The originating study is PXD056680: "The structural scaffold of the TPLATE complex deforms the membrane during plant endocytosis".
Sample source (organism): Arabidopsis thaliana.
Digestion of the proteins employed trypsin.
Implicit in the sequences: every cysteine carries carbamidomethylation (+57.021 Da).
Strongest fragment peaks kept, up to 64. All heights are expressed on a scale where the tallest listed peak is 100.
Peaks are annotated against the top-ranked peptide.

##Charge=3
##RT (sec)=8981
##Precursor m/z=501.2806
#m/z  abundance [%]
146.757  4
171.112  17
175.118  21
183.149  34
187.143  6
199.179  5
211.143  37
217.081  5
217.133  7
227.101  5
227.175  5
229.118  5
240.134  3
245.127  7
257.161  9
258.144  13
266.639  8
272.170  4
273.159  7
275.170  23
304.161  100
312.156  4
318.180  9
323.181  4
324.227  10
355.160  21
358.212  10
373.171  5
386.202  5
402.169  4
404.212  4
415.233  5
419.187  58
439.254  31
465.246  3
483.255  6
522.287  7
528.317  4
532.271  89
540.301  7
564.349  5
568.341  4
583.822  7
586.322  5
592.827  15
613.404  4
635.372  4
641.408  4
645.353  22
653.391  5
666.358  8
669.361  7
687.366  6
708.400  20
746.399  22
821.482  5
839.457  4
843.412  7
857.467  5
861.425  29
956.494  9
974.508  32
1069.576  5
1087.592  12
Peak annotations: b2 = 171.11, y1 = 175.12, int(PL-CO) = 183.15, int(LI-CO) = 199.18, int(PL) = 211.14, int(DT) = 217.08, int(FP-CO) = 217.13, int(LI) = 227.18, int(ID) = 229.12, int(FP) = 245.13, y4^2+ = 266.64, y2 = 304.16, b3 = 318.18, y5^2+ = 323.18, int(PLI) = 324.23, int(LFP) = 358.21, b4 = 415.23, y3 = 419.19, int(PLID) = 439.25, b5 = 528.32, y4 = 532.27, int(PLIDT) = 540.30, y10-H2O^2+ = 583.82, y10^2+ = 592.83, y5 = 645.35, y11^2+ = 666.36, y6 = 746.40, b8-H2O = 839.46, y7-H2O = 843.41, b8 = 857.47, y7 = 861.43, y8-H2O = 956.49, y8 = 974.51, y9-H2O = 1069.58, y9 = 1087.59
Candidates:
- GLFPLIDTLLDER (0.99)
PTMs: none
Precursor mass error: +0.8 ppm
Share of listed intensity explained: 76%
Bond coverage: 11 of 12
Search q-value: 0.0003